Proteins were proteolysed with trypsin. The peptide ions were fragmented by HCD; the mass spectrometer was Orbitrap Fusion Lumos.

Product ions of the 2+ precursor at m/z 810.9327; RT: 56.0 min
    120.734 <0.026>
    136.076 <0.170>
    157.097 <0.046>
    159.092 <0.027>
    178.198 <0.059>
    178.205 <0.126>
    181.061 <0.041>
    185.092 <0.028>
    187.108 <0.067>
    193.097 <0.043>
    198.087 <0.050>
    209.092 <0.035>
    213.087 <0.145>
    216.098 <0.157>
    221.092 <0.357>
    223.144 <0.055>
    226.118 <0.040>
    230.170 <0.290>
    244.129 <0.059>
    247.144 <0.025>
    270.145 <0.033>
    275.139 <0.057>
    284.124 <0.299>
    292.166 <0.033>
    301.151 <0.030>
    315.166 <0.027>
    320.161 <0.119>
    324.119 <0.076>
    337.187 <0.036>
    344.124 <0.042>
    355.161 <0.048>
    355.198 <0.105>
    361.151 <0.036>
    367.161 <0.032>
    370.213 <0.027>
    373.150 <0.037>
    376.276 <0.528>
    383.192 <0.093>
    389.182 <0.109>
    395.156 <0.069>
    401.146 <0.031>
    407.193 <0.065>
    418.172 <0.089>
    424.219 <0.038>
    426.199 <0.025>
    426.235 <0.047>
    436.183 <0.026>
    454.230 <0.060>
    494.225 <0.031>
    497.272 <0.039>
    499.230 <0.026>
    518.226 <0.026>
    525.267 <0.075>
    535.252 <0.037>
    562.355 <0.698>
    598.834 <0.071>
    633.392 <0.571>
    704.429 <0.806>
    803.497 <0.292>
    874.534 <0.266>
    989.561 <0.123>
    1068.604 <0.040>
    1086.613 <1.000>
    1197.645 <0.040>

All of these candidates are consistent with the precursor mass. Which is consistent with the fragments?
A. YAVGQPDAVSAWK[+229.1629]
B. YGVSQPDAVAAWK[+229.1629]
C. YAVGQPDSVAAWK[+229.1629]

YGVSQPDAVAAWK[+229.1629], option B. b and y ions matched in the spectrum: 3 for A, 12 for B and 5 for C.

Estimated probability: 99%
Peak identities:
136.076 → Imm-Y
157.097 → internal GV
159.092 → Imm-W
185.092 → internal PD-CO
187.108 → internal VS
193.097 → a2
198.087 → internal SQ-H2O
213.087 → internal PD
216.098 → internal SQ
221.092 → b2
226.118 → internal QP
230.170 → cleaved tag
244.129 → internal GVS
284.124 → internal PDA
292.166 → a3
315.166 → internal VSQ
320.161 → b3
376.276 → y1
383.192 → internal PDAV
389.182 → b4-H2O
407.193 → b4
454.230 → internal PDAVA
518.226 → b5-NH3
525.267 → internal PDAVAA
535.252 → b5
562.355 → y2
598.834 → y9-H2O++
633.392 → y3
704.429 → y4
803.497 → y5
874.534 → y6
989.561 → y7
1068.604 → y8-H2O
1086.613 → y8
1197.645 → y9-NH3